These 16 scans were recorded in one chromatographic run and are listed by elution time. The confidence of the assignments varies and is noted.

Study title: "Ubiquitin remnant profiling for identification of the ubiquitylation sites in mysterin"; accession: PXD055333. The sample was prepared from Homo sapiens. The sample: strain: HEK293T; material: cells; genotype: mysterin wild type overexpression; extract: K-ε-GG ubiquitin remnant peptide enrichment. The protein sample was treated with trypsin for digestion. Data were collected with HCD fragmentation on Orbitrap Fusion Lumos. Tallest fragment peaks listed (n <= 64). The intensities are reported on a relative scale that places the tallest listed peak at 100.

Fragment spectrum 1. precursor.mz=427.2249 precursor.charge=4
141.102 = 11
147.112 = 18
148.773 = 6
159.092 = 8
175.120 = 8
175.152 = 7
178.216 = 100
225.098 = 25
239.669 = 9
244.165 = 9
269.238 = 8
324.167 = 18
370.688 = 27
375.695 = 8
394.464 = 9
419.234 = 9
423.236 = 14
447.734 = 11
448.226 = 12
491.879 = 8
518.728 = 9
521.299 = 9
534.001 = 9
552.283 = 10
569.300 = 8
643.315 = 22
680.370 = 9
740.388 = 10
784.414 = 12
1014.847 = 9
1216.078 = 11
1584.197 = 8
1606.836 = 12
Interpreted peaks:
147.112  y1 +K
784.414  y6
225.098  b2 +HS
324.167  b3 +V
423.236  b4 +V
552.283  b5 +E
447.734  y7-H2O^2
448.226  y7-NH3^2
569.300  y8-NH3^2
159.092  imm(W)
Proposed sequence: HSVVEK(+114.04)QGEWHKK, 0.80; alternatively HSVVEKQGEWHK(+114.04)K, 0.15
Too few site-determining ions to place the modification firmly.

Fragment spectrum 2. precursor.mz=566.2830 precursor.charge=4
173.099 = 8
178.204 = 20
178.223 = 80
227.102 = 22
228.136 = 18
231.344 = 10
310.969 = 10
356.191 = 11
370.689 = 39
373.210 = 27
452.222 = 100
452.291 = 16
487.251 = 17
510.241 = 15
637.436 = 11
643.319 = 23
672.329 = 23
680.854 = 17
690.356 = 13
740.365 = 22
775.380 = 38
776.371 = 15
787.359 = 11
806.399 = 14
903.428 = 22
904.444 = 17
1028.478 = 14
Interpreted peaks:
373.210  y3 +PEK
487.251  y4 +N
672.329  y6 +GQ
787.359  y7 +D
1028.478  y10 +SGP
776.371  y15^2
228.136  b2 +VQ
356.191  b3 +Q
680.854  b12-H2O^2
Proposed sequence: VQQLK(+114.04)ETGHVSGPDGQNPEK, 0.90
Explained intensity: 24%

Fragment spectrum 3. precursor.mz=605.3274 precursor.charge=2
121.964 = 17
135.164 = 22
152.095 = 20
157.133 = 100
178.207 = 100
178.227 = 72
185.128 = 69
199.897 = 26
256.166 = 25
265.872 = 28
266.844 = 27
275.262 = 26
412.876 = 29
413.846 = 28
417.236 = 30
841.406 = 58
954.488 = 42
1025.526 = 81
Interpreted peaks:
841.406  y6
954.488  y7 +I
1025.526  y8 +A
185.128  b2 +AI
256.166  b3 +A
157.133  a2
Proposed sequence: AIAIDSK(+114.04)YSK, 0.65; alternatively AIAIDSKYSK(+114.04), 0.20
Too few site-determining ions to place the modification firmly.

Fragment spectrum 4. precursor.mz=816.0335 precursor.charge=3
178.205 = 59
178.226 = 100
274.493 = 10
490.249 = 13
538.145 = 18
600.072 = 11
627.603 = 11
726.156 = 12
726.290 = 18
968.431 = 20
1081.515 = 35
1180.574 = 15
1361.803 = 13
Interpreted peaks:
726.290  y6
968.431  y7 +K(+114.04)
1081.515  y8 +I
1180.574  y9 +V
Proposed sequence: EKSDEEEQQYVIK(+114.04)C(+57.02)GTC(+57.02)TK, 0.60; alternatively another sequence or form, 0.40

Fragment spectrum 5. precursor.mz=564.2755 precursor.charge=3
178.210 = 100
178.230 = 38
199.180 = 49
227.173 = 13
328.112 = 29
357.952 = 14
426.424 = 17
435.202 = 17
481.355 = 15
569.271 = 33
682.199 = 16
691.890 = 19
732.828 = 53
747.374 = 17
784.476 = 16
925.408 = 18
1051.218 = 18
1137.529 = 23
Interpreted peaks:
435.202  y3 +C(+57.02)QK
1137.529  y8
569.271  y8^2
732.828  y11^2 +PDD
227.173  b2 +LL
199.180  a2
328.112  internal PDD
Proposed sequence: LLPDDPYEK(+114.04)AC(+57.02)QK, 0.90
Explained intensity: 43%

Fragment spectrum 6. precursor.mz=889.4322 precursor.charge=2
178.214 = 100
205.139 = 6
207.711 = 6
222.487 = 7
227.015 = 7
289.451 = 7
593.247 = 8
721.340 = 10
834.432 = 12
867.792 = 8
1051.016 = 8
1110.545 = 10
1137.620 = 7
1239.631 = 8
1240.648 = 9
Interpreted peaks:
721.340  y7
834.432  y8 +L
1239.631  y11 +EYL
Proposed sequence: (-17.03)-QANK(+114.04)EYLLGSTAEEK, 0.60; alternatively another sequence or form, 0.40

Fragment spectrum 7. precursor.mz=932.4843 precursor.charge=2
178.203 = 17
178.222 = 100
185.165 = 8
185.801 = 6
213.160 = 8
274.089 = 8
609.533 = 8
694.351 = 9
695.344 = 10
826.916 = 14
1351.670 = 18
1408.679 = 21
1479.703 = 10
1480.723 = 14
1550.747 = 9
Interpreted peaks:
694.351  y5
1351.670  y10
1408.679  y11 +G
1479.703  y12 +A
1550.747  y13 +A
213.160  b2 +LV
185.165  a2
Proposed sequence: LVTAAGDQTAK(+114.04)FWDVK, 0.90
Explained intensity: 32%

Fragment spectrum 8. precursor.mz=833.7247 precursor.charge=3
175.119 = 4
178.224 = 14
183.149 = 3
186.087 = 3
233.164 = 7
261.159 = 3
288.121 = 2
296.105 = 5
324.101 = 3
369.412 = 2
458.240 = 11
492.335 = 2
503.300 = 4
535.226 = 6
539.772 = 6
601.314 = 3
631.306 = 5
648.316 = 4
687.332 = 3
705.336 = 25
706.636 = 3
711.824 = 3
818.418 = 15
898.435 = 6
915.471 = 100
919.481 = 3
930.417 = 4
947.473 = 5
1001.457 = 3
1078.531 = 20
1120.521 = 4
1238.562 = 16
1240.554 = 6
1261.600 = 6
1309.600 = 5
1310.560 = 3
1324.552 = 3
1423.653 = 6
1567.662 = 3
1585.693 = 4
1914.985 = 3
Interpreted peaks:
175.119  y1 +R
535.226  y4 +C(+57.02)AE
648.316  y5 +I
705.336  y6 +G
818.418  y7 +L
915.471  y8 +P
458.240  y8^2
1078.531  y9 +Y
539.772  y9^2
1238.562  y10 +C(+57.02)
1309.600  y11 +A
1423.653  y12 +N
261.159  b2 +IF
503.300  b3 +K(+114.04)
947.473  b7
1261.600  b10 +ENA
631.306  b10^2
687.332  y6-H2O
898.435  y8-NH3
1567.662  b12-NH3
233.164  a2
919.481  a7
186.087  internal NA
296.105  internal C(+57.02)Y-CO
324.101  internal C(+57.02)Y
Proposed sequence: IFK(+114.04)GC(+57.02)NIENAC(+57.02)YPLGIC(+57.02)AER, 0.99
Explained intensity: 82%

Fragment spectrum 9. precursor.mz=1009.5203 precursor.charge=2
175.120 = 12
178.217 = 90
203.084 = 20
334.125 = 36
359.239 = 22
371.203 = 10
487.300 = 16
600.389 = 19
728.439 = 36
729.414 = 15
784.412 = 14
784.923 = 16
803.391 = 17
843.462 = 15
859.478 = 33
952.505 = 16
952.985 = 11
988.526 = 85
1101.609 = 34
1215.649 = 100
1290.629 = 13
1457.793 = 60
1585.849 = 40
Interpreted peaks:
175.120  y1 +R
359.239  y3 +AI
487.300  y4 +Q
600.389  y5 +L
728.439  y6 +Q
859.478  y7 +M
988.526  y8 +E
1101.609  y9 +I
1215.649  y10 +N
1457.793  y11 +K(+114.04)
1585.849  y12 +Q
203.084  b2 +AM
334.125  b3 +M
803.391  b6 +VQK(+114.04)
784.412  y12-H2O^2
784.923  y12-NH3^2
371.203  internal QK(+114.04)
Proposed sequence: AMMVQK(+114.04)NIEMQLQAIR, 0.99
Explained intensity: 78%

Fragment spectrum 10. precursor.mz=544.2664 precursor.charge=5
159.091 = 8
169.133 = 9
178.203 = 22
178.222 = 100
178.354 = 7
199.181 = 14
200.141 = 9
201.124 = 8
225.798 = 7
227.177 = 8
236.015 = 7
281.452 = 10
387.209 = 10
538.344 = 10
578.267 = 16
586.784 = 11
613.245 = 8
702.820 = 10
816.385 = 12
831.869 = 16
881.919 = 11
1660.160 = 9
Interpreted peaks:
816.385  y6
586.784  y9^2 +QDI
702.820  y11^2 +TM
831.869  y13^2 +EE
227.177  b2 +LL
387.209  b3 +C(+57.02)
578.267  y9-NH3^2
199.181  a2
Proposed sequence: LLC(+57.02)MK(+114.04)PVVEETMQDIHFHYGR, 0.90
Explained intensity: 30%

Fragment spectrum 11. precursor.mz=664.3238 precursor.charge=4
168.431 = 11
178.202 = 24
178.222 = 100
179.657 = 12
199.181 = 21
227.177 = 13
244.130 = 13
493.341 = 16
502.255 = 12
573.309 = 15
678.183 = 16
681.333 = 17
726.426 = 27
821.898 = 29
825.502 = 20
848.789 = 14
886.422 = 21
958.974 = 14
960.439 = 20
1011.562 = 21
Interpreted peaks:
726.426  y5
825.502  y6 +V
1011.562  y7 +W
821.898  y12^2
886.422  y13^2 +E
227.177  b2 +LI
573.309  b5 +SVC(+57.02)
199.181  a2
Proposed sequence: LISVC(+57.02)YFESENDWWVSK(+114.04)HIK, 0.90
Explained intensity: 38%

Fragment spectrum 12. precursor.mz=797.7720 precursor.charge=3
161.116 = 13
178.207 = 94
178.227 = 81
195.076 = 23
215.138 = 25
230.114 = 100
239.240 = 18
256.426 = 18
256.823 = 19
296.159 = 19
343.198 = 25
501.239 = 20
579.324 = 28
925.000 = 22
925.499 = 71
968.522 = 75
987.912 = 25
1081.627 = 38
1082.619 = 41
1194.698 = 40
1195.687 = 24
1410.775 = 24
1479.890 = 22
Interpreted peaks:
579.324  y4
968.522  y6 +FK(+114.04)
1194.698  y8 +LI
925.000  y14^2
230.114  b2 +TQ
343.198  b3 +I
Proposed sequence: TQILSPNTQDVLIFK(+114.04)LYQR, 0.90
Explained intensity: 33%

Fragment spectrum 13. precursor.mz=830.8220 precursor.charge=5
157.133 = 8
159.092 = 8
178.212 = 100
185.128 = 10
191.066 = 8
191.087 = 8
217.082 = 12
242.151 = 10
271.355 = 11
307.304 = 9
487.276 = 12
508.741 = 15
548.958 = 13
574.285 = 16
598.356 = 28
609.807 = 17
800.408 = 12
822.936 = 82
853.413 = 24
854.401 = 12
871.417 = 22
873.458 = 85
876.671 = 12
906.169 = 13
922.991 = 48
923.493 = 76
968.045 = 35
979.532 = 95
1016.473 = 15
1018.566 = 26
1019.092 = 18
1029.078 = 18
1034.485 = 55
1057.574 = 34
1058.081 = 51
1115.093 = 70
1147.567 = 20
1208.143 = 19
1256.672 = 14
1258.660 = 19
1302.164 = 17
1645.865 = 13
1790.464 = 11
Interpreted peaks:
598.356  y5
1018.566  y8 +YEK
822.936  y13^2
548.958  y13^3
873.458  y14^2 +T
922.991  y15^2 +V
979.532  y16^2 +I
1029.078  y17^2 +V
1057.574  y18^2 +G
1115.093  y19^2 +D
1208.143  y20^2 +W
1258.660  y21^2 +T
1302.164  y22^2 +S
871.417  b9
1034.485  b10 +Y
1147.567  b11 +L
242.151  y4-H2O^2
853.413  b9-H2O
854.401  b9-NH3
1016.473  b10-H2O
157.133  internal LA-CO
185.128  internal LA
217.082  internal SE
159.092  imm(W)
923.493  y15^2 M+1
1058.081  y18^2 M+1
Proposed sequence: ILGQEGDASYLASEISTWDGVIVTPSEK(+114.04)AYEKPPEKK, 0.80; alternatively ILGQEGDASYLASEISTWDGVIVTPSEKAYEK(+114.04)PPEKK, 0.05
Too few site-determining ions to place the modification firmly.

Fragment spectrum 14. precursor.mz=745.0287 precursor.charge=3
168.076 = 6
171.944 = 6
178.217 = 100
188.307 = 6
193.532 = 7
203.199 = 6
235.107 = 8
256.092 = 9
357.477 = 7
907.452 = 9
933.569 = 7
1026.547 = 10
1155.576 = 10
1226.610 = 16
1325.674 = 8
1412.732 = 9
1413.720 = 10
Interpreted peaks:
1026.547  y7
1155.576  y8 +E
1226.610  y9 +A
1325.674  y10 +V
1412.732  y11 +S
256.092  b3-H2O
Proposed sequence: ASDFSLEASVAEMK(+114.04)EYITK, 0.85; alternatively another sequence or form, 0.15
Explained intensity: 26%

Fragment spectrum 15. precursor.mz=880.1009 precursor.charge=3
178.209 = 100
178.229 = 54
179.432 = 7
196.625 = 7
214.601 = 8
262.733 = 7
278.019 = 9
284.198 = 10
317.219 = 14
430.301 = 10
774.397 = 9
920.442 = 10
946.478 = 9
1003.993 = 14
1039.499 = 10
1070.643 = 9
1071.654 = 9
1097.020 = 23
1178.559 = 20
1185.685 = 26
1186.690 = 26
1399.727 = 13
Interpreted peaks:
317.219  y3 +GLK
430.301  y4 +L
1070.643  y9
1185.685  y10 +D
284.198  b3 +LGI
1071.654  y9 M+1
1186.690  y10 M+1
Proposed sequence: LGIYDADGDGDFDVDDAK(+114.04)VLLGLK, 0.60; alternatively another sequence or form, 0.40

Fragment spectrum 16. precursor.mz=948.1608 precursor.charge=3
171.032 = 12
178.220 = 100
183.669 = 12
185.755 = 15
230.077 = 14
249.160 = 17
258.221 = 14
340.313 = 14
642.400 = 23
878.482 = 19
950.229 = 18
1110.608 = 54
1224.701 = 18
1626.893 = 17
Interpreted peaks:
642.400  y6
1110.608  y11
230.077  b2 +DN
Proposed sequence: DNILC(+57.02)K(+114.04)ITYVANVNPGGWAPASVLR, 0.60; alternatively another sequence or form, 0.40